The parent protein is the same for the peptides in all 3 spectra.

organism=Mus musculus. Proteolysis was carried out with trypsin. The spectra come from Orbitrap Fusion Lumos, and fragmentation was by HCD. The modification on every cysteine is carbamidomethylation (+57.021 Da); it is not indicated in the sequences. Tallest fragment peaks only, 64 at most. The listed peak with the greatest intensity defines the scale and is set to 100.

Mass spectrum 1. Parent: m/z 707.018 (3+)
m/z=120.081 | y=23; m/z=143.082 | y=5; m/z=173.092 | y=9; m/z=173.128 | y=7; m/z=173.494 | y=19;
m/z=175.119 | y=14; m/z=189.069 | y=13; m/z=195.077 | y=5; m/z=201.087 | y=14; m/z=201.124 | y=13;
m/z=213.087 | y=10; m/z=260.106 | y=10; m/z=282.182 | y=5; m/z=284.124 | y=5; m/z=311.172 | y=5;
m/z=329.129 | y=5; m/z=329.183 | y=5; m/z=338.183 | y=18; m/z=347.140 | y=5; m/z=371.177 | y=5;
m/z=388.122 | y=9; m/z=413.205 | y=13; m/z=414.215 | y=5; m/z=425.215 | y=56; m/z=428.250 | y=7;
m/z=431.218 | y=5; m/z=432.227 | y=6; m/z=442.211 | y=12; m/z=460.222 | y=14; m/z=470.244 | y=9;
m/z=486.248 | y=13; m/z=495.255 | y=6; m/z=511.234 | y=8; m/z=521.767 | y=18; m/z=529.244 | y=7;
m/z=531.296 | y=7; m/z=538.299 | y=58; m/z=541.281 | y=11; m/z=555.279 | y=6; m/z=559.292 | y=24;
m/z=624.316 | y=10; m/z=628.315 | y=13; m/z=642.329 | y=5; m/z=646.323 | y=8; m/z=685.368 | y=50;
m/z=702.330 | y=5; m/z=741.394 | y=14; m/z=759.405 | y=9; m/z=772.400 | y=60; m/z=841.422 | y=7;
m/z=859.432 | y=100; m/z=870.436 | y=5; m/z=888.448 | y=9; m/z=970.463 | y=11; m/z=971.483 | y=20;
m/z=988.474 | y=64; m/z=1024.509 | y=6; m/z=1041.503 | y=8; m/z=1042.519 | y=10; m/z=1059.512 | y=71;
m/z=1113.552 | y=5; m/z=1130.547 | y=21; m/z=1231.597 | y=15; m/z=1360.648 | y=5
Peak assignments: y1 +R = 175.119 | y2 +Y = 338.183 | y3 +S = 425.215 | y4 +L = 538.299 | y5 +F = 685.368 | y6 +S = 772.400 | y7 +S = 859.432 | y8 +E = 988.474 | y9 +A = 1059.512 | y10 +A = 1130.547 | y11 +T = 1231.597 | y12 +E = 1360.648 | b2 +MG = 189.069 | b3 +A = 260.106 | b4 +S = 347.140 | b5 +L = 460.222 | b6 +V = 559.292 | b7 +S = 646.323 | b8 +I = 759.405 | b9 +E = 888.448 | y7-H2O = 841.422 | y8-H2O = 970.463 | y9-H2O = 1041.503 | b4-H2O = 329.129 | b5-H2O = 442.211 | b6-H2O = 541.281 | b7-H2O = 628.315 | b8-H2O = 741.394 | b9-H2O = 870.436 | b10-H2O = 971.483 | b11-H2O = 1042.519 | b12-H2O = 1113.552 | a5 = 432.227 | a6 = 531.296 | int(AA) = 143.082 | int(TA) = 173.092 | int(SL-CO) = 173.128 | int(AE) = 201.087 | int(SL) = 201.124 | int(GASL) = 329.183 | immonium F = 120.081
Interpretation: MGASLVSIETAAESSFLSYR
Conf.: high, 99%

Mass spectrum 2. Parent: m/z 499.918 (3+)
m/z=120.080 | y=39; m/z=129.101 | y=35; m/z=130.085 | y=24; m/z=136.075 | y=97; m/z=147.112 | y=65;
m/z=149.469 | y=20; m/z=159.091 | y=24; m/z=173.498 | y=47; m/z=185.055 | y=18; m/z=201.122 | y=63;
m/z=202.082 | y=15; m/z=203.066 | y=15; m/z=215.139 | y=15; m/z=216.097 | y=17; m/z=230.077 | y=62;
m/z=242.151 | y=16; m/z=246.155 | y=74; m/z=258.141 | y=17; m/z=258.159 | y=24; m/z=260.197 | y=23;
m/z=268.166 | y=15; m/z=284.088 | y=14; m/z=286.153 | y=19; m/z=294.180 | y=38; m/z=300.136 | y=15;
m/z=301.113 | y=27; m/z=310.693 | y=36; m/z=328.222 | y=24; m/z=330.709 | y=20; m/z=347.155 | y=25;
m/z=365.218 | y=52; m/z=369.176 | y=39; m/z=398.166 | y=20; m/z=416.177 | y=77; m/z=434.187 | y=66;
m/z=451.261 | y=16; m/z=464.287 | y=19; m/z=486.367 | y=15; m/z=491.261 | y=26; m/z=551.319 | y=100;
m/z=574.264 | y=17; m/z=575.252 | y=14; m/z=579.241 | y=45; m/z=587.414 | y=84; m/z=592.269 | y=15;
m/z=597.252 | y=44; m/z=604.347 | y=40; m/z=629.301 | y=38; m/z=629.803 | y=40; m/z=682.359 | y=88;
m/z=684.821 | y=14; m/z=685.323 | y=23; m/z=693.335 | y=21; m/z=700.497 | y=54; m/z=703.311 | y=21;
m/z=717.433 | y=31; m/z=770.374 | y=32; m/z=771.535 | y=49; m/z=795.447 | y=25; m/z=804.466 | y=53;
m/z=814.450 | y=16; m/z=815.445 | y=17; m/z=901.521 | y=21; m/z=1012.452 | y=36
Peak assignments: y1 +K = 147.112 | y2 +F = 294.180 | y3 +A = 365.218 | y4 +V = 464.287 | y5 +S = 551.319 | y6 +M = 682.359 | y7 +I = 795.447 | b2 +WV = 286.153 | b5 +SDS = 575.252 | b6 +Q = 703.311 | y1-H2O = 129.101 | y1-NH3 = 130.085 | a2 = 258.159 | immonium F = 120.080 | immonium W = 159.091
Interpretation: WVSDSQIMSVAFK
Conf.: high, 99%

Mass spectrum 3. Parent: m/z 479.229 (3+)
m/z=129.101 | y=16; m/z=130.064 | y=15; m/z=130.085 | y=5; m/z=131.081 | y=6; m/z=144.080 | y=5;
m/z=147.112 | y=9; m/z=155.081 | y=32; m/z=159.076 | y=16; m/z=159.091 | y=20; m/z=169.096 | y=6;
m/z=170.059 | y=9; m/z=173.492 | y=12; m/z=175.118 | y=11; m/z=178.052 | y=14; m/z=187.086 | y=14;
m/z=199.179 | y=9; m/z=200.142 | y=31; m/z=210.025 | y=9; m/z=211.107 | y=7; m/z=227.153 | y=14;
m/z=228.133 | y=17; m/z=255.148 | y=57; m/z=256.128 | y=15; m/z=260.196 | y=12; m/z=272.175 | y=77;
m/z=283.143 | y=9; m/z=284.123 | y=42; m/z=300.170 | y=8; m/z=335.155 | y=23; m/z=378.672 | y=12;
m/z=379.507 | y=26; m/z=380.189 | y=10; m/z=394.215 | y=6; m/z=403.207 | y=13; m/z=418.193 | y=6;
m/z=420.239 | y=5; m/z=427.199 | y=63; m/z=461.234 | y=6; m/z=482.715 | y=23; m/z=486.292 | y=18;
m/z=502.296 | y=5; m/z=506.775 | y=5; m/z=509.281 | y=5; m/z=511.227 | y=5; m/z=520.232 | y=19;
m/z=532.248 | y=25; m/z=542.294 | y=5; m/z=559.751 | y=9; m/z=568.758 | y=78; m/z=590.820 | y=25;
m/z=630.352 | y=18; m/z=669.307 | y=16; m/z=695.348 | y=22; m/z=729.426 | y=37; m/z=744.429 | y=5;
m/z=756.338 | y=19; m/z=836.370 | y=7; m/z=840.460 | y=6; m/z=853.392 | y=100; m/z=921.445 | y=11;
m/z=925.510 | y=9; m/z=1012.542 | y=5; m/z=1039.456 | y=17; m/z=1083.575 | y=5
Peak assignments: y1 +R = 175.118 | y3 +NN = 403.207 | y4 +E = 532.248 | y5 +H = 669.307 | y5^2 = 335.155 | y6 +S = 756.338 | y6^2 = 378.672 | y7 +P = 853.392 | y7^2 = 427.199 | y9 +GE = 1039.456 | y9^2 = 520.232 | y10^2 +P = 568.758 | y10^3 = 379.507 | b2 +WL = 300.170 | y7-NH3 = 836.370 | y7-H2O^2 = 418.193 | y8-H2O^2 = 482.715 | y9-H2O^2 = 511.227 | y10-H2O^2 = 559.751 | a2 = 272.175 | int(PG) = 155.081 | int(PGE) = 284.123 | immonium W = 159.091
Interpretation: WLPGEPSHENNR
Conf.: high, 99%

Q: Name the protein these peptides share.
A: Macrophage mannose receptor 1 (Mrc1, Q61830).

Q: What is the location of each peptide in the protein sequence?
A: WVSDSQIMSVAFK (60-72), WLPGEPSHENNR (448-459), MGASLVSIETAAESSFLSYR (1265-1284).

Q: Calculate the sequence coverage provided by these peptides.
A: A total of 45 of 1456 residues (3%).